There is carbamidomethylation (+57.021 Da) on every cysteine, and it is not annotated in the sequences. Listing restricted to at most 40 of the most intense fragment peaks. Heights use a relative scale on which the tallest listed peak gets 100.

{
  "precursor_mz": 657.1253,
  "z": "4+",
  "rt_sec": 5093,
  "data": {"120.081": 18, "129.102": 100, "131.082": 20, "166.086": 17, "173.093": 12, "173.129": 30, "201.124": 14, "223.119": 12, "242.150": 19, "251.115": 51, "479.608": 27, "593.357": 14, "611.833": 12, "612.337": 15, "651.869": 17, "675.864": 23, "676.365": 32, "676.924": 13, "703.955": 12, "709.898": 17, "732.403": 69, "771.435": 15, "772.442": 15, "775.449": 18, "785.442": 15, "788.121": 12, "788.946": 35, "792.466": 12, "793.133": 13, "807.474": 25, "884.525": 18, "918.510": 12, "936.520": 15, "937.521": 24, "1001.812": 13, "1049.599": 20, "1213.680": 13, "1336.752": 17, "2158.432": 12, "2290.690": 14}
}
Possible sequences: {"(ac)-AHPKEVGGYKLGALIIEGKTKQVF": 0.90}
Elemental formula: C122H197N31O33
Mass error: +1.2 ppm
Share of listed intensity explained: 45%
Cleavages seen: 8 of 23
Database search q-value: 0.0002
Taxon: Trichoplusia ni
Labelled peaks: b14²⁺ at 732.40 | b2 at 251.12 | b15²⁺ at 788.95 | b13²⁺+i at 676.37 | y7 at 807.47 | b13²⁺ at 675.86 | y9 at 1049.60 | internal LGA at 242.15 | immonium F at 120.08 | y1 at 166.09 | b11²⁺+i at 612.34 | y8 at 936.52 | a2 at 223.12 | y8-H2O at 918.51 | b11²⁺ at 611.83 | y22³⁺ at 792.47

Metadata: The sample material stems from Trichoplusia ni. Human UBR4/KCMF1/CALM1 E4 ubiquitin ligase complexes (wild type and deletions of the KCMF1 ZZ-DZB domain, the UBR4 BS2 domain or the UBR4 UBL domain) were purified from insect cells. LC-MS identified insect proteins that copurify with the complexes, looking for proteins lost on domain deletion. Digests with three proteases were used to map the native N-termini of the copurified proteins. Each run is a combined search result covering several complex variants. Recorded for this sample: strain: High Five cells; material: purified recombinant human UBR4/KCMF1/CALM1 complex with copurified insect proteins; extract: HisTrap affinity and size-exclusion purification. Digest: Asp-N. Recorded with HCD fragmentation (instrument: Orbitrap Exploris 480).